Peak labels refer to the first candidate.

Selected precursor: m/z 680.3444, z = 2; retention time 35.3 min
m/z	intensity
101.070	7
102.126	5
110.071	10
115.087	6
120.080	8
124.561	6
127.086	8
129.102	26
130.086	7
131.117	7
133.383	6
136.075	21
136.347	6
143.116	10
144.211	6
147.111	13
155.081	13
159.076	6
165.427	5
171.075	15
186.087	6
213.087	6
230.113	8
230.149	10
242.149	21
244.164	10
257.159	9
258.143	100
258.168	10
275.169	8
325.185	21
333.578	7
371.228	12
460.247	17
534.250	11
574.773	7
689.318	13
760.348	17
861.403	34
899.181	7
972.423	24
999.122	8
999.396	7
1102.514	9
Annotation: Q immonium = 101.070; y1-H2O = 129.102; y1-NH3 = 130.086; y1 = 147.111; int AN = 186.087; int QT = 230.113; a3 = 230.149; int LQ = 242.149; y2-H2O = 257.159; b3 = 258.143; y2 = 275.169; b4 = 371.228; y4 = 460.247; y6 = 689.318; y7 = 760.348; y8 = 861.403; y9-NH3 = 972.423
Shortlist:
1. SGILQTANDNAQK (99%)
Modified residues: none | Elemental formula: C55H94N18O22 | Bond coverage: 8 of 12 | Measured neutral mass: 1358.674 Da | Order not shown by the fragments: S1-I3, N8-D9, N10-A11

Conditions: Digestion was done with trypsin. Instrument and fragmentation method: Q Exactive, HCD.